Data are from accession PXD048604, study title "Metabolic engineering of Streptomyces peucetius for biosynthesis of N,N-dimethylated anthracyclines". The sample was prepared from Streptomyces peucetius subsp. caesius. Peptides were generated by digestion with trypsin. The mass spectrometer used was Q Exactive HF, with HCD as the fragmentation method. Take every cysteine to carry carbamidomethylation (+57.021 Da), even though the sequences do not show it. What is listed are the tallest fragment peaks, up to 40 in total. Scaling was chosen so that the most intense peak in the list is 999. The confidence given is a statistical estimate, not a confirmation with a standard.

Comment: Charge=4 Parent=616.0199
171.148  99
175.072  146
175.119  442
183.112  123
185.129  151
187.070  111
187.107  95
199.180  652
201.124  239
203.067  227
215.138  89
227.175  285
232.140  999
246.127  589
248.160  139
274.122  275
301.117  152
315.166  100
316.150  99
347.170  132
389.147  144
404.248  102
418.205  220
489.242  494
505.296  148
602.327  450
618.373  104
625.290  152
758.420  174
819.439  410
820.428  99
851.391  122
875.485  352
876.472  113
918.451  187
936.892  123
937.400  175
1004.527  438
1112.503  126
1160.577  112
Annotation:
175.119  y1 +R
232.140  y2 +G
347.170  y3 +D
418.205  y4 +A
489.242  y5 +A
602.327  y6 +L
758.420  y8 +GV
918.451  y9 +C
625.290  y12^2+ +HGH
936.892  y17^2+
203.067  b2 +SD
316.150  b3 +L
175.072  a2
185.129  internal LA
187.070  internal AD
246.127  internal LC-28
274.122  internal LC
389.147  internal DLC
937.400  y17^2+ iso1
Candidates, best first:
1) SDLCLDEYTDHGHCGVLAADGR (0.99)
Mods: only the fixed ones | Theoretical neutral mass: 2460.0434 Da | Explained intensity: 56% | Backbone bonds with an ion: 12 of 21